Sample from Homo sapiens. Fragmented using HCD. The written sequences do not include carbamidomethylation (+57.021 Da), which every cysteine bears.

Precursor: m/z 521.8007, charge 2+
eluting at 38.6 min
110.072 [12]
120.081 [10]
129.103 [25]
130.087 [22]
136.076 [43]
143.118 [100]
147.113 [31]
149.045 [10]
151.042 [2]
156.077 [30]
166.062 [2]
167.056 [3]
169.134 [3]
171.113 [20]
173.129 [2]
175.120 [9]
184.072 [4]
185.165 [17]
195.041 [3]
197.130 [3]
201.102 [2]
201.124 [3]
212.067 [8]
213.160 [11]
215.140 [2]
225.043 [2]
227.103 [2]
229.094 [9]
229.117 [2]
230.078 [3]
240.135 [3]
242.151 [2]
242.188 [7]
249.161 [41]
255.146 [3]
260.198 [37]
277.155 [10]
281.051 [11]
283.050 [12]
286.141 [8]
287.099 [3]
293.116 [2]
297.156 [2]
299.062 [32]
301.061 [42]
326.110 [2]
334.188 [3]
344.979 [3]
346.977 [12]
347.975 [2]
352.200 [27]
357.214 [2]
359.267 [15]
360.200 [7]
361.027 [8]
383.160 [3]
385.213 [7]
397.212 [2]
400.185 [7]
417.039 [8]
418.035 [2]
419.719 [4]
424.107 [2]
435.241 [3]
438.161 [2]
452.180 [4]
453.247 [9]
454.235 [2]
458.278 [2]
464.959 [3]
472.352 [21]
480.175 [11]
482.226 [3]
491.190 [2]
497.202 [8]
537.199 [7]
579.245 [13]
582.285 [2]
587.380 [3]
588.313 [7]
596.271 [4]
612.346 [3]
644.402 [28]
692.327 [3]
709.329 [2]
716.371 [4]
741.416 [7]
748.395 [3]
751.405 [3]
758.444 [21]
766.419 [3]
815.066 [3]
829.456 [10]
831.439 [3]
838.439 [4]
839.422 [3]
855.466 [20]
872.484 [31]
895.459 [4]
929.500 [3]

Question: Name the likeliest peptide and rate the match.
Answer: GLNNGDLVLK
Confidence: almost certain, 99%

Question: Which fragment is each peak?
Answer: 129.103 is y1-18 | 130.087 is y1-17 | 143.118 is a2 | 147.113 is y1 | 171.113 is b2 | 242.188 is y2-18 | 260.198 is y2 | 286.141 is internal GDL | 287.099 is internal NGD | 359.267 is y3 | 385.213 is internal GDLV | 400.185 is internal NGDL | 472.352 is y4 | 587.380 is y5 | 644.402 is y6 | 741.416 is y7-17 | 758.444 is y7 | 855.466 is y8-17 | 872.484 is y8

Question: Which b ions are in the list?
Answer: b2.

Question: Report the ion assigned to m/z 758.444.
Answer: Ion y7 is the peak at m/z 758.444: the last 7 residues (NGDLVLK), charge 1+.